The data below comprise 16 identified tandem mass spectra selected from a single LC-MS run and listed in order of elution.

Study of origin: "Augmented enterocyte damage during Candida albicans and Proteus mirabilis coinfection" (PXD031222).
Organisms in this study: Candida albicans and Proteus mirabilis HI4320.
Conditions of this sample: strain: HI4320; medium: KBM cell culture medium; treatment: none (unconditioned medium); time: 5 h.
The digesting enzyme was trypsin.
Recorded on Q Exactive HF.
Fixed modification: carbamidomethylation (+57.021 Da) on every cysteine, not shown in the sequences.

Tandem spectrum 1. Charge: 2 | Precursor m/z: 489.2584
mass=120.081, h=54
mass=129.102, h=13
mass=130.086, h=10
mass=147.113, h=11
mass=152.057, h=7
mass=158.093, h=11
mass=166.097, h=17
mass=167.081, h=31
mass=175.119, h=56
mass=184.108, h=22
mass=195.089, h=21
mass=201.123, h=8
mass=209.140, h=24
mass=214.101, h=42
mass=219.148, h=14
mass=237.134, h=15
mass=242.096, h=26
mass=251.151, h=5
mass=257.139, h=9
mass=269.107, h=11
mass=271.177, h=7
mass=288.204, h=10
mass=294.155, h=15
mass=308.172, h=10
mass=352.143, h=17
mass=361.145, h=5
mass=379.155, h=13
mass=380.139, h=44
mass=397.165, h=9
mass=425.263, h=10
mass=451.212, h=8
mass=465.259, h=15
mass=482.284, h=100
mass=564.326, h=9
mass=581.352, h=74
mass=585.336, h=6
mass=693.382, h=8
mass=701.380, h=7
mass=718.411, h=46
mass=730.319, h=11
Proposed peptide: QMHVGHLR - almost certain
Modified residues: none
Mass error: -0.3 ppm
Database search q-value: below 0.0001
Protein match: Arginine--tRNA ligase (argS, B4ETN5)
Assigned peaks: 158.093 [y1-NH3], 175.119 [y1], 195.089 [int GH], 209.140 [int HV-CO], 237.134 [int HV], 242.096 [b2-H2O], 251.151 [int HL], 269.107 [int MH], 271.177 [y2-NH3], 288.204 [y2], 294.155 [int HVG], 308.172 [int GHL], 379.155 [b3-H2O], 380.139 [b3-NH3], 397.165 [b3], 425.263 [y3], 465.259 [y4-NH3], 482.284 [y4], 564.326 [y5-NH3], 581.352 [y5], 701.380 [y6-NH3], 718.411 [y6]

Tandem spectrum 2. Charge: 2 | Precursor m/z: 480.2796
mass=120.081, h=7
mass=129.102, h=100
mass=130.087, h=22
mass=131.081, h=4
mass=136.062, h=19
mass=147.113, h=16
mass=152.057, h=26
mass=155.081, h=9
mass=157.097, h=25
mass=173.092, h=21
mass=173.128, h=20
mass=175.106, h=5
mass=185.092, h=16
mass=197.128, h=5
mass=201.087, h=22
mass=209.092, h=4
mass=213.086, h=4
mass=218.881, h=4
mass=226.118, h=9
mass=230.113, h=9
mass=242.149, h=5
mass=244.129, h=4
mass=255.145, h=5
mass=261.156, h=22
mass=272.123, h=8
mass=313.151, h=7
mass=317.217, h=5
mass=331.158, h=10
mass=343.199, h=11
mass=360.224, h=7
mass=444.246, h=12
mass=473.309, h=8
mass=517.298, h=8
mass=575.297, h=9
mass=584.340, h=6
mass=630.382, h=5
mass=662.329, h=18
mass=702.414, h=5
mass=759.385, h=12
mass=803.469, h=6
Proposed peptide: GVTTQLVNK - almost certain
Modified residues: none
Mass error: -0.1 ppm
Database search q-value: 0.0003
Protein match: Pyruvate kinase (pykF, B4EWN5)
Assigned peaks: 129.102 [a2], 130.087 [y1-NH3], 147.113 [y1], 157.097 [b2], 230.113 [int TQ], 242.149 [int QL], 244.129 [y2-NH3], 261.156 [y2], 313.151 [int TTQ-H2O], 331.158 [int TTQ], 343.199 [y3-NH3], 360.224 [y3], 444.246 [int TTQL], 473.309 [y4], 584.340 [y5-NH3], 702.414 [y6], 803.469 [y7]

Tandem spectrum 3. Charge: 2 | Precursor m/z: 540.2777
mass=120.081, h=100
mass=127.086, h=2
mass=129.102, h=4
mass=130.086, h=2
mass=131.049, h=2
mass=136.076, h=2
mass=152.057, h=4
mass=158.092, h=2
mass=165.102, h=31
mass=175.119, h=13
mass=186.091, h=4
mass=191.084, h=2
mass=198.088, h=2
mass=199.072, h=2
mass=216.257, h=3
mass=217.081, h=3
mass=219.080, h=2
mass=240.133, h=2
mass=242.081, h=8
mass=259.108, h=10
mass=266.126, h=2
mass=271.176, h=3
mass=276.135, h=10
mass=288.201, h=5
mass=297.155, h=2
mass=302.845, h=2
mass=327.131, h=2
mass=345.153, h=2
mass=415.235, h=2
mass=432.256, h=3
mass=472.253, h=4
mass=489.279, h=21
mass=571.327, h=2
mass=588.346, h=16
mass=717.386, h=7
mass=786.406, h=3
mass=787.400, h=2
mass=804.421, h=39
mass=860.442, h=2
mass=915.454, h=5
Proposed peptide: FQSEVGGSLR - almost certain
Modified residues: none
Mass error: +0.1 ppm
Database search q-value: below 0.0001
Protein match: NADH-quinone oxidoreductase (nuoG, B4EZC5)
Assigned peaks: 120.081 [F immonium], 158.092 [y1-NH3], 175.119 [y1], 199.072 [int SE-H2O], 217.081 [int SE], 259.108 [b2-NH3], 271.176 [y2-NH3], 276.135 [b2], 288.201 [y2], 345.153 [b3-H2O], 432.256 [y4], 472.253 [y5-NH3], 489.279 [y5], 588.346 [y6], 717.386 [y7], 786.406 [y8-H2O], 787.400 [y8-NH3], 804.421 [y8], 915.454 [y9-NH3]

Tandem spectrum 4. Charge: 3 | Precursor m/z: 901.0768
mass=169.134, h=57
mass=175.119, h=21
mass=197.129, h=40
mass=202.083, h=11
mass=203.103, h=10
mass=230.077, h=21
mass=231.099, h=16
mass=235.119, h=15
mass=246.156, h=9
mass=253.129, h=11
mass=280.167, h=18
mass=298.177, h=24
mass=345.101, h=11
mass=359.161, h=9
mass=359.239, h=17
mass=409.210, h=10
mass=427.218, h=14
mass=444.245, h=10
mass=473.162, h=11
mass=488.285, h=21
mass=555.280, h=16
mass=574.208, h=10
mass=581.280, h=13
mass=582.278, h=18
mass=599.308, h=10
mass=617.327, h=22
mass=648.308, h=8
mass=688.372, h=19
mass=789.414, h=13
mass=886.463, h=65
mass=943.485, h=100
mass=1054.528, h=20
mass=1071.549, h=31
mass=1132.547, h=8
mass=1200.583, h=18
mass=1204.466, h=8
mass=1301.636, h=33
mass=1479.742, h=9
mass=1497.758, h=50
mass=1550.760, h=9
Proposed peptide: NDDQTDTSNNVPVTEQGPTAEELAR - almost certain
Modified residues: none
Mass error: -0.9 ppm
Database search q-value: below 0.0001
Protein match: Peptidoglycan-associated lipoprotein (pal, B4ESS5)
Assigned peaks: 169.134 [int VP-CO], 175.119 [y1], 197.129 [int VP], 202.083 [a2], 203.103 [int TE-CO], 230.077 [b2], 231.099 [int TE], 246.156 [y2], 280.167 [int PVT-H2O], 298.177 [int PVT], 345.101 [b3], 359.239 [y3], 427.218 [int PVTE], 473.162 [b4], 488.285 [y4], 555.280 [int PVTEQ], 574.208 [b5], 599.308 [y5-H2O], 617.327 [y5], 688.372 [y6], 789.414 [y7], 886.463 [y8], 943.485 [y9], 1054.528 [y10-NH3], 1071.549 [y10], 1200.583 [y11], 1204.466 [b11], 1301.636 [y12], 1479.742 [y14-H2O], 1497.758 [y14]

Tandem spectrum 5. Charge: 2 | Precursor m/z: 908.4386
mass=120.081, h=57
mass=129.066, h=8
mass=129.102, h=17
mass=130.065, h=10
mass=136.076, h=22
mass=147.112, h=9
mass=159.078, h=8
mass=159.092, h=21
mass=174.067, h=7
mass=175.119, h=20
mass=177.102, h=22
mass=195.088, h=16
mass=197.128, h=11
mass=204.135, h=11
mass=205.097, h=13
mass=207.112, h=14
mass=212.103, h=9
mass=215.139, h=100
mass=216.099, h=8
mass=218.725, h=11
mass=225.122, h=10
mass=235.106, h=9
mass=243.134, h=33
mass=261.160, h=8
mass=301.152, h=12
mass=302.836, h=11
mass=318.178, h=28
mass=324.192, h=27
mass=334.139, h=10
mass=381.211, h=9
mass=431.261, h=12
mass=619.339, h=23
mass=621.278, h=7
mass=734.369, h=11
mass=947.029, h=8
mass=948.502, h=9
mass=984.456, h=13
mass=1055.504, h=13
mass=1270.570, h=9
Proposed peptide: EIVGFGGTASYDSTLNGK - almost certain
Modified residues: none
Mass error: -3.3 ppm
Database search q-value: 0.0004
Protein match: Curli production assembly/transport component CsgG (PMI2888, B4EZJ0)
Assigned peaks: 120.081 [F immonium], 129.102 [y1-H2O], 136.076 [Y immonium], 147.112 [y1], 159.078 [int GT], 177.102 [int GF-CO], 204.135 [y2], 205.097 [int GF], 215.139 [a2], 216.099 [int GGT], 225.122 [b2-H2O], 243.134 [b2], 301.152 [y3-NH3], 318.178 [y3], 324.192 [b3-H2O], 381.211 [b4-H2O], 431.261 [y4], 619.339 [y6], 734.369 [y7], 984.456 [y9], 1055.504 [y10]

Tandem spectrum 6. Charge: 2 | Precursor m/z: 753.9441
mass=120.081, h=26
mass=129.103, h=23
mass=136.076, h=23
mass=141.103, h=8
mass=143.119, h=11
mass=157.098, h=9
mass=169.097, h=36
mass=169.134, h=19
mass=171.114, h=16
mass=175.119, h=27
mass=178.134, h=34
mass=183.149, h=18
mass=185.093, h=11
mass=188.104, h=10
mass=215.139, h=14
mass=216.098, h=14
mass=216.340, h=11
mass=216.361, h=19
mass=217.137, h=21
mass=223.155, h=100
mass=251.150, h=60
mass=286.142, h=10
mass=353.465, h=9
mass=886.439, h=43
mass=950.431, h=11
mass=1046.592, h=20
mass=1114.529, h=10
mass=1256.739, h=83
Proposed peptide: HLPLPSYVVVQVR - highly likely
Modified residues: none
Mass error: +1.2 ppm
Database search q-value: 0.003
Protein match: Ribonuclease 3 (rnc, B4F047)
Assigned peaks: 136.076 [Y immonium], 157.098 [int PS-CO], 175.119 [y1], 185.093 [int PS], 223.155 [a2], 251.150 [b2], 1046.592 [y9], 1256.739 [y11]

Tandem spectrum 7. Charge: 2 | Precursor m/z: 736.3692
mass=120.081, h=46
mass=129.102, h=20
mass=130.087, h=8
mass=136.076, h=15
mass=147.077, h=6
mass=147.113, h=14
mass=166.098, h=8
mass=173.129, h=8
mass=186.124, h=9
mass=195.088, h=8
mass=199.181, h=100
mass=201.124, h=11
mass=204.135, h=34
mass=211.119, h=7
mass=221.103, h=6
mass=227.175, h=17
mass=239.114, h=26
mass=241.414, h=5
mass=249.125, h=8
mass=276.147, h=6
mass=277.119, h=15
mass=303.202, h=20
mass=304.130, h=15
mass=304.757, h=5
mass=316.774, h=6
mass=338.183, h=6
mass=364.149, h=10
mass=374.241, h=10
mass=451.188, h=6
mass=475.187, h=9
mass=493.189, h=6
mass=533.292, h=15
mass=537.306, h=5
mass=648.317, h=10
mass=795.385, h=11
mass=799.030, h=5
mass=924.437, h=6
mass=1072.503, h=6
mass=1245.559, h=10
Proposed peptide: LISSFEFDTEVGK - almost certain
Modified residues: none
Mass error: -0.3 ppm
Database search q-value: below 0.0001
Protein match: Tellurite resistance protein (terB, B4EW74)
Assigned peaks: 120.081 [F immonium], 129.102 [y1-H2O], 130.087 [y1-NH3], 147.113 [y1], 173.129 [int IS-CO], 186.124 [y2-H2O], 199.181 [a2], 201.124 [int IS], 204.135 [y2], 227.175 [b2], 249.125 [int FE-CO], 277.119 [int FE], 303.202 [y3], 364.149 [int SFE], 493.189 [int EFDT], 533.292 [y5], 648.317 [y6], 795.385 [y7], 924.437 [y8], 1245.559 [y11]

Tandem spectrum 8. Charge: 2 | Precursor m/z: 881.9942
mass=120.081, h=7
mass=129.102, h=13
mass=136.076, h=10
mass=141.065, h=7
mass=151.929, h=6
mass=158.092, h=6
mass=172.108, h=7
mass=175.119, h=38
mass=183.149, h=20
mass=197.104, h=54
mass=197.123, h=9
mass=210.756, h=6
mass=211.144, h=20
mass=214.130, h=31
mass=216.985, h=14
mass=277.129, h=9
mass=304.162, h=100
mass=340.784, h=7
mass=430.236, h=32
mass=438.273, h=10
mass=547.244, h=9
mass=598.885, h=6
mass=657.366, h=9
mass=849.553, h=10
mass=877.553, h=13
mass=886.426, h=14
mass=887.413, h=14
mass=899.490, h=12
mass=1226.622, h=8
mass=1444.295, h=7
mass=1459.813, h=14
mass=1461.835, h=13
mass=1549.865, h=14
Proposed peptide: GRPIINLLPLEQDER - highly likely
Modified residues: none
Mass error: +0.1 ppm
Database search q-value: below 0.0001
Protein match: DNA gyrase subunit A (gyrA, B4EZ29)
Assigned peaks: 158.092 [y1-NH3], 175.119 [y1], 183.149 [int PI-CO], 197.104 [b2-NH3], 211.144 [int PI], 214.130 [b2], 304.162 [y2], 438.273 [int PIIN], 547.244 [y4], 877.553 [b8], 886.426 [y7], 1226.622 [y10], 1459.813 [b13], 1549.865 [y13]

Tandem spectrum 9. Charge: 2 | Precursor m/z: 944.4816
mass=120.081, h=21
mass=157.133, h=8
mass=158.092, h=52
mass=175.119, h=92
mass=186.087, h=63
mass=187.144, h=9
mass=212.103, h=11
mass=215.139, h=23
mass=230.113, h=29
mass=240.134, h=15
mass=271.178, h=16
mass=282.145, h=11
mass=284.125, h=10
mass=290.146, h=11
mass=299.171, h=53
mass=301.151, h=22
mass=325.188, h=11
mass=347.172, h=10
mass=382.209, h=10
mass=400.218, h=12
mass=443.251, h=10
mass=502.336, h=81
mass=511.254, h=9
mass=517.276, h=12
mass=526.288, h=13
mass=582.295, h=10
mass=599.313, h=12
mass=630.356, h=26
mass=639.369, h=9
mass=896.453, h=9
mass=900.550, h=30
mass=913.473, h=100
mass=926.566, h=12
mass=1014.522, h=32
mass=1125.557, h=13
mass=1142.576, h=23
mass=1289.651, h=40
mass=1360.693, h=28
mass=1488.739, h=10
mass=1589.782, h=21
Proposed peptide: NAITQAFQTPGELNIDR - almost certain
Modified residues: none
Mass error: +0.0 ppm
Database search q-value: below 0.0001
Protein match: DNA topoisomerase 1 (topA, B4EW25)
Assigned peaks: 120.081 [F immonium], 158.092 [a2], 175.119 [y1], 186.087 [b2], 187.144 [int IT-CO], 212.103 [int TQ-H2O], 215.139 [int IT], 230.113 [int TQ], 271.178 [a3], 282.145 [b3-NH3], 284.125 [int PGE], 290.146 [y2], 299.171 [b3], 301.151 [int TQA], 347.172 [int QAF], 382.209 [b4-H2O], 400.218 [b4], 511.254 [b5-NH3], 517.276 [y4], 582.295 [b6-NH3], 599.313 [b6], 630.356 [y5], 896.453 [y8-NH3], 913.473 [y8], 1014.522 [y9], 1125.557 [y10-NH3], 1142.576 [y10], 1289.651 [y11], 1360.693 [y12], 1488.739 [y13], 1589.782 [y14]

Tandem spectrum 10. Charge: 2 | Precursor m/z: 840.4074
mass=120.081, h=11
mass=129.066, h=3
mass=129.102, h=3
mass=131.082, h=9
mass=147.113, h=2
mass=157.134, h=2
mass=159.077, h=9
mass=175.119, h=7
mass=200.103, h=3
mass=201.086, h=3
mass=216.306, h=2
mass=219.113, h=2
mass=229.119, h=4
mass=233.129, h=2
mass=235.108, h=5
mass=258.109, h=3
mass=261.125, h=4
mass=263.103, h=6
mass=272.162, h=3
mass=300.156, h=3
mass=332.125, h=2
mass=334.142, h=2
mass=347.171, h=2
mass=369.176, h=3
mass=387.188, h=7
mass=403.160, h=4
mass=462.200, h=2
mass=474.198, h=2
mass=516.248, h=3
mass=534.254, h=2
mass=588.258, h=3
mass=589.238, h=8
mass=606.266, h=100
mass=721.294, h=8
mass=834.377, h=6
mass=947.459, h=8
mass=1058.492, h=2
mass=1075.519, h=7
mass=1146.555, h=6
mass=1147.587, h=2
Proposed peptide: SALDFAQLIDPSSCR - almost certain
Modified residues: only the fixed ones
Mass error: +1.1 ppm
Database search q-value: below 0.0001
Protein match: Orotidine 5'-phosphate decarboxylase (pyrF, B4EW04)
Assigned peaks: 120.081 [F immonium], 131.082 [a2], 159.077 [b2], 175.119 [y1], 200.103 [int AQ], 219.113 [int FA], 229.119 [int LD], 235.108 [int DF-CO], 263.103 [int DF], 272.162 [b3], 300.156 [int ALD], 334.142 [int DFA], 347.171 [int FAQ], 369.176 [b4-H2O], 387.188 [b4], 462.200 [int DFAQ], 516.248 [b5-H2O], 534.254 [b5], 588.258 [y5-H2O], 589.238 [y5-NH3], 606.266 [y5], 721.294 [y6], 834.377 [y7], 947.459 [y8], 1058.492 [y9-NH3], 1075.519 [y9], 1146.555 [y10]

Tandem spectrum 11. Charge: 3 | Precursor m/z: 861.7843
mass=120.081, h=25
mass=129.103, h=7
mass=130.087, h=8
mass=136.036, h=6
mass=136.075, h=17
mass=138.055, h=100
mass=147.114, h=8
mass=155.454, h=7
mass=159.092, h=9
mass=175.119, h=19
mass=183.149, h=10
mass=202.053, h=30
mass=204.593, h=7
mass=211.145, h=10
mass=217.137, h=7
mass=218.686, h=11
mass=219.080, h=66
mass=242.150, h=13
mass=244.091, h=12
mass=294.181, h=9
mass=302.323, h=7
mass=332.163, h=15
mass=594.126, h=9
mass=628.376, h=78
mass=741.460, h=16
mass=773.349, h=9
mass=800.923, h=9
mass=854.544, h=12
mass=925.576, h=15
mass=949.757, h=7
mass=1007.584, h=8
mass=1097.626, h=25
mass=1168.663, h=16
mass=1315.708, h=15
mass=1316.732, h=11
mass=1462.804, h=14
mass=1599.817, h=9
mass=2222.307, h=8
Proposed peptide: AM[Oxidation]IQQDAPIHFFAGDALLPTIAAR - highly likely
Modified residues: oxidation on M2
Mass error: -0.2 ppm
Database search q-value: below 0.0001
Protein match: LacI-family transcriptional regulator (PMI2934, B4EZN6)
Assigned peaks: 120.081 [F immonium], 175.119 [y1], 183.149 [int PI-CO], 211.145 [int PI], 219.080 [b2], 242.150 [int IQ], 244.091 [int QD], 332.163 [b3], 628.376 [y6], 741.460 [y7], 854.544 [y8], 925.576 [y9], 1097.626 [y11], 1168.663 [y12], 1462.804 [y14]

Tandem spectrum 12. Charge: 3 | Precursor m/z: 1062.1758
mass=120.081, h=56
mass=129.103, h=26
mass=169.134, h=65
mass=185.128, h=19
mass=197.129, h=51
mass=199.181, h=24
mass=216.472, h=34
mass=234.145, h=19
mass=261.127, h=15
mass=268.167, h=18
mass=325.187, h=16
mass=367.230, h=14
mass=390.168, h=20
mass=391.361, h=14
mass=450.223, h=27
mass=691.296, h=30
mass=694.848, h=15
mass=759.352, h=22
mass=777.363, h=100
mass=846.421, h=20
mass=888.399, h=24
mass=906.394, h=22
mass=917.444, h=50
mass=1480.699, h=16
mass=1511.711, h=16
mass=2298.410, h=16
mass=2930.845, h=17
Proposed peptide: LIDYGFHAPTMSFPVAGTLM[Oxidation]IEPTESESK - highly likely
Modified residues: oxidation on M20
Mass error: -2.8 ppm
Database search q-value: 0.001
Protein match: Glycine dehydrogenase (decarboxylating) (gcvP, B4F0N7)
Assigned peaks: 120.081 [F immonium], 129.103 [y1-H2O], 169.134 [int PV-CO], 197.129 [int PV], 199.181 [a2], 234.145 [y2], 261.127 [int LM[Oxidation]], 268.167 [int PVA], 325.187 [int PVAG], 390.168 [int M[Oxidation]IE], 450.223 [y4], 759.352 [y7-H2O], 777.363 [y7], 846.421 [b7], 888.399 [y8-H2O], 906.394 [y8], 917.444 [b8], 1480.699 [b13]

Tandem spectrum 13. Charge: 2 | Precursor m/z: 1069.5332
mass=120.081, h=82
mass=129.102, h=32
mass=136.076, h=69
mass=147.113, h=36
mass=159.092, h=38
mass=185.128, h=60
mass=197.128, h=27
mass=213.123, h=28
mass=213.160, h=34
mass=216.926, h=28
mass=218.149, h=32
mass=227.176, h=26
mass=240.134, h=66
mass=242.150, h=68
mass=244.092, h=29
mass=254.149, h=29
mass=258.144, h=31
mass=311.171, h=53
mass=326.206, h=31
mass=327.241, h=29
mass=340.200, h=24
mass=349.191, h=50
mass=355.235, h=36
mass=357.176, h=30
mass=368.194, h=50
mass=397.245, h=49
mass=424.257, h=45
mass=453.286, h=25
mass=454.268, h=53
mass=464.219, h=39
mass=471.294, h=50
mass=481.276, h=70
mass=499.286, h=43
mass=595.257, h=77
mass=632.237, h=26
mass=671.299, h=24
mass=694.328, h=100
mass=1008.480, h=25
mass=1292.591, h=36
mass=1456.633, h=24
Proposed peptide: GSLAGLLAYGNANEIVMDMAK - highly likely
Modified residues: none
Mass error: -1.4 ppm
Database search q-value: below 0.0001
Protein match: TIM-barrel domain-containing protein (PMI0151, B4EU89)
Assigned peaks: 129.102 [y1-H2O], 136.076 [Y immonium], 147.113 [y1], 185.128 [int LA], 213.160 [int IV], 218.149 [y2], 227.176 [int LL], 240.134 [b3-H2O], 242.150 [int LAG], 244.092 [int NE], 258.144 [b3], 311.171 [b4-H2O], 349.191 [y3], 355.235 [int LAGL], 357.176 [int NEI], 368.194 [b5-H2O], 464.219 [y4], 471.294 [a6], 481.276 [b6-H2O], 499.286 [b6], 595.257 [y5], 694.328 [y6], 1292.591 [y12]

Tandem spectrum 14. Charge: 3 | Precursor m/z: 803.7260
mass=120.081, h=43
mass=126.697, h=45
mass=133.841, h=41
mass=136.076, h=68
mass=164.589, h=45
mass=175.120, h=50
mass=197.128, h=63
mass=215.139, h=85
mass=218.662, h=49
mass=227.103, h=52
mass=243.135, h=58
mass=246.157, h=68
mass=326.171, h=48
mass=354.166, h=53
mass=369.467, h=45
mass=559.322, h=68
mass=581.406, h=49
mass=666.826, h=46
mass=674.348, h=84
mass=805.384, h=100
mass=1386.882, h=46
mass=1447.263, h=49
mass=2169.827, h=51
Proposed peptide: EIEAAYPEVSITGMLMDAIEAR - highly likely
Modified residues: none
Mass error: -1.7 ppm
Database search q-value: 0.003
Protein match: Glutathione synthetase (gshB, B4EUS2)
Assigned peaks: 136.076 [Y immonium], 175.120 [y1], 215.139 [a2], 227.103 [int PE], 243.135 [b2], 246.157 [y2], 326.171 [int PEV], 354.166 [b3-H2O], 559.322 [y5], 674.348 [y6], 805.384 [y7]

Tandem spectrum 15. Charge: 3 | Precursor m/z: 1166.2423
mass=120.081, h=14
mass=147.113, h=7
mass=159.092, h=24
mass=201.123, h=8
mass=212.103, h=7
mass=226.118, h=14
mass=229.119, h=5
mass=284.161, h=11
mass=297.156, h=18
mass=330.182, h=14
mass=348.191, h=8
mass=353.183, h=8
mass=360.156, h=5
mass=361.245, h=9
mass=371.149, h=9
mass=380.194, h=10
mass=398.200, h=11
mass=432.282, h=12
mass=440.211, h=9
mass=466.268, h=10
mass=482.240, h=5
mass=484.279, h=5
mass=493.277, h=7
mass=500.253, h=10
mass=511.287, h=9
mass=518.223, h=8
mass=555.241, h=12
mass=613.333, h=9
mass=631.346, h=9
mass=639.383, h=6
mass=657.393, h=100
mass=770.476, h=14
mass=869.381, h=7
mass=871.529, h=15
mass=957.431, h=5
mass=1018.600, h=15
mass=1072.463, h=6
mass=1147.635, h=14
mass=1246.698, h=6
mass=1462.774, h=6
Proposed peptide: FSLSTLPASDFPNLDDWQSEVEFTLPQATLK - highly likely
Modified residues: none
Mass error: -1.0 ppm
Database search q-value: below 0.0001
Protein match: Beta sliding clamp (dnaN, P22838)
Assigned peaks: 120.081 [F immonium], 147.113 [y1], 159.092 [W immonium], 201.123 [int SL], 212.103 [int PN], 226.118 [int PQ], 229.119 [int LD], 297.156 [int PQA], 330.182 [b3-H2O], 348.191 [b3], 360.156 [int DFP], 361.245 [y3], 432.282 [y4], 440.211 [int PNLD], 511.287 [int PQATL], 518.223 [int PASDF], 555.241 [int PNLDD], 631.346 [b6-H2O], 639.383 [y6-H2O], 657.393 [y6], 770.476 [y7], 871.529 [y8], 1018.600 [y9], 1147.635 [y10], 1246.698 [y11], 1462.774 [y13]

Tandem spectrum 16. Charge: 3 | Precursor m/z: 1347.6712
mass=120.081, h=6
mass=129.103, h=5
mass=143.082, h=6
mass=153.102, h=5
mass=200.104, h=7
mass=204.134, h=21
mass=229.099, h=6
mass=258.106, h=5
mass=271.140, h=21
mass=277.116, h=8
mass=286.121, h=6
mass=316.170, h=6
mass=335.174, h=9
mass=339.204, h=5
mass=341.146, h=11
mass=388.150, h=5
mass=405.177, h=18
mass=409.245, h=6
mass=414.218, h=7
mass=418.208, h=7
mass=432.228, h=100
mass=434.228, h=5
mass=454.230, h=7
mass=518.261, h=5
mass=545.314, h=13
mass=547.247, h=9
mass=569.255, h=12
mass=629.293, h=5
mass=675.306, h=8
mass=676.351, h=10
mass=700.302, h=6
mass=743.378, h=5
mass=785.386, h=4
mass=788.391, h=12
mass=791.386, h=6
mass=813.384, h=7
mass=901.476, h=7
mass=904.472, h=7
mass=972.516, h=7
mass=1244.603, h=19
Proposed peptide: AAQFEQLLAMIANEGIEFCPLSHLLPQDIDMLPMGK - highly likely
Modified residues: only the fixed ones
Mass error: -0.1 ppm
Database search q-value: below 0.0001
Protein match: Probable 4-deoxy-4-formamido-L-arabinose-phosphoundecaprenol deformylase ArnD (arnD, B4ETL8)
Assigned peaks: 120.081 [F immonium], 129.103 [y1-H2O], 143.082 [b2], 200.104 [int AQ], 204.134 [y2], 229.099 [int PM], 258.106 [int EQ], 271.140 [b3], 277.116 [int FE], 286.121 [int PMG], 316.170 [int LAM], 335.174 [y3], 339.204 [int LPQ], 341.146 [int PQD], 405.177 [int QFE], 414.218 [y4-H2O], 418.208 [b4], 432.228 [y4], 454.230 [int LPQD], 518.261 [int FEQL], 545.314 [y5], 547.247 [b5], 569.255 [int PQDID], 675.306 [b6], 676.351 [y6], 700.302 [int PQDIDM], 788.391 [b7], 791.386 [y7], 901.476 [b8], 904.472 [y8], 972.516 [b9], 1244.603 [y11]